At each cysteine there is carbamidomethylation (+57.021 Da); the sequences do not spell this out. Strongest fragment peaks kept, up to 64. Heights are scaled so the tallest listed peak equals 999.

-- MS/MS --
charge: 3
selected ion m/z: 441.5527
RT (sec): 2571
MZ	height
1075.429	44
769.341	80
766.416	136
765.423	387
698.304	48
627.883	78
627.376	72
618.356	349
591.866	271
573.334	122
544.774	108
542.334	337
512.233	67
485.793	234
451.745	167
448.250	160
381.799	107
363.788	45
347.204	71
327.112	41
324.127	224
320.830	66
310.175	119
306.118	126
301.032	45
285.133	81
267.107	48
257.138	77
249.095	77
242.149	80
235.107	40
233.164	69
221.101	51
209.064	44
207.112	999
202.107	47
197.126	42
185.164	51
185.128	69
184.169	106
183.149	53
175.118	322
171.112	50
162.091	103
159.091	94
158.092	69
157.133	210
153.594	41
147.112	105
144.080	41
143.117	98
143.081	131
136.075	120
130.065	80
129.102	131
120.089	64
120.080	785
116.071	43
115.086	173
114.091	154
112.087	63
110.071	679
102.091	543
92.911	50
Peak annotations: {"110.071": "imm(H)", "112.087": "imm(R-NH3)", "120.080": "imm(F)", "143.117": "int GI-CO", "158.092": "y1-NH3", "171.112": "int GI", "175.118": "y1", "207.112": "a2", "235.107": "b2", "249.095": "int EH-H2O", "257.138": "int HF-CO", "267.107": "int EH", "285.133": "int HF", "306.118": "int GEH-H2O", "324.127": "int GEH", "347.204": "y3", "448.250": "y4", "451.745": "y8 2+", "544.774": "y10 2+", "618.356": "y6", "765.423": "y7"}
Potential peptides:
1. SFGEHFGITTAR (0.99)
Mods: none; Formula: C59H87N17O18; Backbone bonds with an ion: 7 of 11; Species: Nitrospira moscoviensis; Precursor neutral mass: 1321.636 Da

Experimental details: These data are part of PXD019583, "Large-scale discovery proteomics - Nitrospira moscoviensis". The sample was prepared from Nitrospira moscoviensis. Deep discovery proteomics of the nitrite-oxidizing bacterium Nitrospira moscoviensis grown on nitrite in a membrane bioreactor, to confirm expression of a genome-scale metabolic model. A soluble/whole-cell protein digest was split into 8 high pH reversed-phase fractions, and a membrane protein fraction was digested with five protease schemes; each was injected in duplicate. Experimental condition: run type: fraction series; strain: M-1; genome: NZ_CP011801.1; material: cells; medium: NOB mineral salts medium with nitrite; setting: membrane bioreactor, steady state; extract: soluble protein fraction, high pH reversed-phase fractionated; fraction: high pH fraction 8. The digesting enzyme was trypsin. Tandem mass spectra were obtained on Q Exactive.